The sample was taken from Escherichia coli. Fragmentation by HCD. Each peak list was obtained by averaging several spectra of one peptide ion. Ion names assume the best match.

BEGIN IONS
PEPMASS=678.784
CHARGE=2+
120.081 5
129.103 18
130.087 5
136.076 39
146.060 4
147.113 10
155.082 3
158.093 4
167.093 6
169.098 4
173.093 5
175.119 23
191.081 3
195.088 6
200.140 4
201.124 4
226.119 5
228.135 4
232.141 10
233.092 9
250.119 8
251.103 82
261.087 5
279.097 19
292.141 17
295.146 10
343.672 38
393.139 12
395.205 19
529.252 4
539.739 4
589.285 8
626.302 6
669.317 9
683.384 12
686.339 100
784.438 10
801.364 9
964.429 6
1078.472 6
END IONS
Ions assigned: y1 = 175.119 | y2 = 232.141 | y3 = 395.205 | y4 = 589.285 | y5 = 686.339 | y5(2+) = 343.672 | y6 = 801.364 | y7 = 964.429 | y8 = 1078.472 | y8(2+) = 539.739 | b2 = 279.097 | b3 = 393.139 | y1-NH3 = 158.093 | y5-NH3 = 669.317 | b2-H2O = 261.087 | a2 = 251.103 | internal PH[+57.0215] = 292.141 | imm Y = 136.076
Shortlist:
1) DYNYDPH[+57.0215]YGR - 99%
Intensity explained: 74%
Protein: Vitamin B12 transporter BtuB (btuB, P06129)
Stretches of unproven order: D1-Y2